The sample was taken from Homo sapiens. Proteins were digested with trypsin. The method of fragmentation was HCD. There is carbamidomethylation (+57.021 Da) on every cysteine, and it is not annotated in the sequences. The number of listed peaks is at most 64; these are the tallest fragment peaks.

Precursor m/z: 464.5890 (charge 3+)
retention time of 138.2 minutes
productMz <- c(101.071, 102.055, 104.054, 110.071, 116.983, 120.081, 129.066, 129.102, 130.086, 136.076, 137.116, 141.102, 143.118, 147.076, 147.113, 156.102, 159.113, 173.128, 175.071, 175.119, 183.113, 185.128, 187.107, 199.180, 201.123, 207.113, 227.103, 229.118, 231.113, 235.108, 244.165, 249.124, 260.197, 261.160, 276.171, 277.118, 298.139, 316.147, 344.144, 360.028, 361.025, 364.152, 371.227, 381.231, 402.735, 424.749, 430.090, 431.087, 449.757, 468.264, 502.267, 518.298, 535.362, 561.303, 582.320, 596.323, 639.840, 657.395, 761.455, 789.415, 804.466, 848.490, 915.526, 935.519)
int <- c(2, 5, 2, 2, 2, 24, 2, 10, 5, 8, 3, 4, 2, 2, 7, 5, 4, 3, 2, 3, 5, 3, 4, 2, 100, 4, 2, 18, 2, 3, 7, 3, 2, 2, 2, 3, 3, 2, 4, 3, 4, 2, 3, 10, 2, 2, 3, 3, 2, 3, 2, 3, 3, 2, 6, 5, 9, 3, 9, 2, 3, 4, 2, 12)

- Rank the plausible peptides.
  DIDISSPEFKIK (99%)

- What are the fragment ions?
  y1 = 147.113; y2 = 260.197; y4 = 535.362; y6 = 761.455; y6++ = 381.231; y7 = 848.490; y7++ = 424.749; y8 = 935.519; y8++ = 468.264; y10++ = 582.320; b2 = 229.118; b3 = 344.144; y1-H2O = 129.102; y1-NH3 = 130.086; a2 = 201.123; a3 = 316.147; int SS-CO = 147.076; int SS = 175.071; int PE = 227.103; int EF-CO = 249.124; int FK = 276.171; int EF = 277.118; int PEFK = 502.267; int EFKI = 518.298; immonium E = 102.055; immonium F = 120.081

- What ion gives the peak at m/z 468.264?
  The annotation at m/z 468.264 is y8++, which stands for the last 8 residues (SSPEFKIK), charge 2+.

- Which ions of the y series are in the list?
  y1, y2, y4, y6, y7, y8 and y10.